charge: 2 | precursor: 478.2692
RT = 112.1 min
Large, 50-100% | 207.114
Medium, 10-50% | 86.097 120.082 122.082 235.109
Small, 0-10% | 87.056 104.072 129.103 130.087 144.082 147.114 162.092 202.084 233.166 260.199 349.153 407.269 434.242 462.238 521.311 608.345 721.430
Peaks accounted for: y1 +K 147.114; y2 +L 260.199; y3 +F 407.269; y4 +N 521.311; y5 +S 608.345; y6 +L 721.430; b2 +SF 235.109; y1-H2O 129.103; y1-NH3 130.087; a2 207.114; int SN 202.084; int SNF 349.153; int FLSN 462.238; L/I immonium 86.097; N immonium 87.056; F immonium 120.082
Leading candidate: SFLSNFLK - 99%
Modifications: none | Molecular formula: C46H70N10O12 | Precursor error: +6.7 ppm | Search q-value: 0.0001 | Protein: Uncharacterized protein (8035856, B7Q4P0) | Measured neutral mass: 954.524 Da

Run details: Species listed for the study: Ixodes scapularis and Oryctolagus cuniculus. The sample: extract: urea protein extract, trypsin digest. Protein digestion was performed with trypsin. MS/MS acquired on Q Exactive HF.